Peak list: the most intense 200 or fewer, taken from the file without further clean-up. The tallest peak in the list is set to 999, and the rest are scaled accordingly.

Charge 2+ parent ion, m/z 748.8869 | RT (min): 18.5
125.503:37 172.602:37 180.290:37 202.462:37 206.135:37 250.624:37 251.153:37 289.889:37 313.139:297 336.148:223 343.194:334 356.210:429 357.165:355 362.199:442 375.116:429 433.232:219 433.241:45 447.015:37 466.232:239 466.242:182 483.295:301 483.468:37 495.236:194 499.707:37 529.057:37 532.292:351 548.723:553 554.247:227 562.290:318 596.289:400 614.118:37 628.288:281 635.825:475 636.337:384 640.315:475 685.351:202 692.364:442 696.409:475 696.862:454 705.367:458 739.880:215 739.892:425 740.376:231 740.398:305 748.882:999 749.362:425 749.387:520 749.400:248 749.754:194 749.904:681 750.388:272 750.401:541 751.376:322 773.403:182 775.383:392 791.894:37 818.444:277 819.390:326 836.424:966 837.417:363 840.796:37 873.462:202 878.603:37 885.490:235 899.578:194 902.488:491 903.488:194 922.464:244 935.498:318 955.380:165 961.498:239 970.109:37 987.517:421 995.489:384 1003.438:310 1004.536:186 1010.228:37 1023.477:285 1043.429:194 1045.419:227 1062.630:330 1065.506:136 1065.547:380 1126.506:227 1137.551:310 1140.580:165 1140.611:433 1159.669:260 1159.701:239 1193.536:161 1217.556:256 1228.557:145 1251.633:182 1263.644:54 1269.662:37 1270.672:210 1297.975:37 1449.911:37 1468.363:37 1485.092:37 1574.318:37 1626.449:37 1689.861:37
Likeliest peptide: NIEHTLQVEASQK (almost certain)
Mods: none | Calculated mass: 1495.7631 Da | Bonds covered: 7 of 12 | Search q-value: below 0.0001 | Protein's organism: Mus musculus | Measured neutral mass: 1495.759 Da | Residues whose order the peaks leave open: N1-I2, H4-T5, L6-Q7, S11-K13
Peak annotations: 362.199 -> y3 +SQK, 433.241 -> y4 +A, 562.290 -> y5 +E, 902.488 -> y8 +LQV, 1140.611 -> y10 +HT, 1269.662 -> y11 +E, 836.424 -> b7, 935.498 -> b8 +V, 1251.633 -> y11-18, 819.390 -> b7-17, 739.880 -> p-18^2, 740.376 -> p-17^2, 903.488 -> y8 M+1

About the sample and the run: organism=Mus musculus. Sample details: material: spleen macrophages; health: beta-thalassemia; genotype: Hbbth3/+ (heterozygous beta1/beta2 globin deletion). Digestion enzyme: trypsin. Instrument used: timsTOF Pro 2.